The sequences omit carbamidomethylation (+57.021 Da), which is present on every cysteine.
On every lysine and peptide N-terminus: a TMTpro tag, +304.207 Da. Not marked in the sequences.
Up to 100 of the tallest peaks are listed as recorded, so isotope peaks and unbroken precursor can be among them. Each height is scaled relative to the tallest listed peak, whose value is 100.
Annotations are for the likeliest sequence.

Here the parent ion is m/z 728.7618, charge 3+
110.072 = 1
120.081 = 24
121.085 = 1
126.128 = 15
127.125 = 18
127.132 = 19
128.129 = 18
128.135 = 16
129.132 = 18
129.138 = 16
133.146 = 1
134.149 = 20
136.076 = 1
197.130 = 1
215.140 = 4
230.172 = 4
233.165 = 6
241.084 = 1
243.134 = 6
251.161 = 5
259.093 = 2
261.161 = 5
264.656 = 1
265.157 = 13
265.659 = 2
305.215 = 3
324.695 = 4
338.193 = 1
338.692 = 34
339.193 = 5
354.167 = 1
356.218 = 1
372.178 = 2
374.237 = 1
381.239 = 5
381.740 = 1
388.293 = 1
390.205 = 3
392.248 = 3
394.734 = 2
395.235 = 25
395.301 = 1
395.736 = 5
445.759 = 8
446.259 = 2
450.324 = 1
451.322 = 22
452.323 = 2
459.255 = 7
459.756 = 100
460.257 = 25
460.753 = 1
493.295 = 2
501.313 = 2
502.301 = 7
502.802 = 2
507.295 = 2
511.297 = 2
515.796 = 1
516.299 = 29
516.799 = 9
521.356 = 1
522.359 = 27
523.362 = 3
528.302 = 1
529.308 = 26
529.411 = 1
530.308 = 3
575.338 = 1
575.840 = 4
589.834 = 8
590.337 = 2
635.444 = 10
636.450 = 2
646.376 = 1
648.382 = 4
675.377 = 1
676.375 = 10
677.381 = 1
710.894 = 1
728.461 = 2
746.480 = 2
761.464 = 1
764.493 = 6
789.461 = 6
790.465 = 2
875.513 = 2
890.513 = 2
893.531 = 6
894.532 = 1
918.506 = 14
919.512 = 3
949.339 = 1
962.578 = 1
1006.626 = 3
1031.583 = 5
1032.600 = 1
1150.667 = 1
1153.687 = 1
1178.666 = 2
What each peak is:
- imm H, 110.07
- imm F, 120.08
- imm F isotope, 121.09
- reporter ion, 126.13
- reporter ion, 127.13
- reporter ion, 127.13
- reporter ion, 128.13
- reporter ion, 128.14
- reporter ion, 129.13
- reporter ion, 129.14
- reporter ion, 133.15
- reporter ion, 134.15
- int. LE-CO, 215.14
- int. FL-CO, 233.17
- int. EE-H2O, 241.08
- int. LE, 243.13
- int. EE, 259.09
- int. FL, 261.16
- b2++, 265.16
- b2++ isotope, 265.66
- cleaved tag, 305.22
- b3++, 338.69
- b3++ isotope, 339.19
- int. LEE-H2O, 354.17
- int. LEI, 356.22
- int. LEE, 372.18
- y4-NH3++, 374.24
- int. FLE, 390.21
- b1+, 392.25
- b4++, 395.24
- b4++ isotope, 395.74
- y1+, 451.32
- y1+ isotope, 452.32
- b5++, 459.76
- b5++ isotope, 460.26
- a2+, 501.31
- b6-H2O++, 507.30
- b2-H2O+, 511.30
- b6++, 516.30
- b6++ isotope, 516.80
- y2+, 522.36
- y2+ isotope, 523.36
- b2+, 529.31
- b2+ isotope, 530.31
- b7++, 589.83
- b7++ isotope, 590.34
- y3+, 635.44
- y3+ isotope, 636.45
- b8++, 646.38
- a3+, 648.38
- b3+, 676.38
- b3+ isotope, 677.38
- b9++, 710.89
- y4-H2O+, 746.48
- a4+, 761.46
- y4+, 764.49
- b4+, 789.46
- b4+ isotope, 790.47
- y5-H2O+, 875.51
- a5+, 890.51
- y5+, 893.53
- y5+ isotope, 894.53
- b5+, 918.51
- b5+ isotope, 919.51
- b6+, 1031.58
- a7+, 1150.67
- y7+, 1153.69
- b7+, 1178.67
Top hit: SHFLEIFLEELAK [high]
Modified residues: only the fixed ones | Elemental formula: C91[13C]14H164N18[15N]4O27 | Theoretical neutral mass: 2183.2487 Da | Error: +6.8 ppm | Matched intensity: 89% | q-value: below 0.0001 | Protein's organism: Mus musculus | Observed mass: 2183.264 Da | Residues the ladder does not order: none

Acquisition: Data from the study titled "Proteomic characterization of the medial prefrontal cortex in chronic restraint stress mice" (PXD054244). Taxonomy: Mus musculus. Enzyme: trypsin. Instrument of acquisition: Orbitrap Fusion Lumos.